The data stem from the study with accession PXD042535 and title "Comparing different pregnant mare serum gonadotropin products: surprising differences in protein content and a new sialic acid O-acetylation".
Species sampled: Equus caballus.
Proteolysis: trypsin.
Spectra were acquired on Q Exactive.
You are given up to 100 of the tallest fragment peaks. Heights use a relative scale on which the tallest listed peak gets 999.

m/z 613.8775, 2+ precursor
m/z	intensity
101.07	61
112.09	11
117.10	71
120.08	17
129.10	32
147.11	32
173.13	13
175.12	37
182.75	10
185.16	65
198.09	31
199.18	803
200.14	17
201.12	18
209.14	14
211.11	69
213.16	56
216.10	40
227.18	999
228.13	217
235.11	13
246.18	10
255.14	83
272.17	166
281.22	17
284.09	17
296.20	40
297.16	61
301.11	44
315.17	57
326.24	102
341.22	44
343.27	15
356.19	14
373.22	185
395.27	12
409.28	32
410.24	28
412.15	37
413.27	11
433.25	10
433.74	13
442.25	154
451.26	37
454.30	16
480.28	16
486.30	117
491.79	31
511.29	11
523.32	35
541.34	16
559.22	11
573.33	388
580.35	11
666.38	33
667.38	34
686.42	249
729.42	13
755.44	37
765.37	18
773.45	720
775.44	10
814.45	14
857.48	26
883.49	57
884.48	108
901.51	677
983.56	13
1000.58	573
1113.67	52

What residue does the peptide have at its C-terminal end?
That is arginine (R).

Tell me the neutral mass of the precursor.
Taking the proton mass 1.00728 off the m/z and then multiplying by 2 gives 1225.740 Da.

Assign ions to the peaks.
101.07 → immonium Q
112.09 → immonium R-NH3
173.13 → internal SL-CO
175.12 → y1
185.16 → internal LV-CO
198.09 → internal QS-H2O
199.18 → a2
200.14 → internal VQ-CO
201.12 → internal SL
213.16 → internal LV
216.10 → internal QS
227.18 → b2
228.13 → internal VQ
255.14 → y2-NH3
272.17 → y2
297.16 → internal VQS-H2O
315.17 → internal VQS
326.24 → b3
341.22 → internal LVQ
356.19 → y3-NH3
373.22 → y3
442.25 → y8-H2O²⁺
451.26 → y8²⁺
454.30 → b4
486.30 → y4
491.79 → y9-H2O²⁺
523.32 → b5-H2O
541.34 → b5
573.33 → y5
686.42 → y6
755.44 → y7-H2O
773.45 → y7
883.49 → y8-H2O
884.48 → y8-NH3
901.51 → y8
983.56 → y9-NH3
1000.58 → y9
1113.67 → y10

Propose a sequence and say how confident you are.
{"ILVQSLSITPR": 0.99}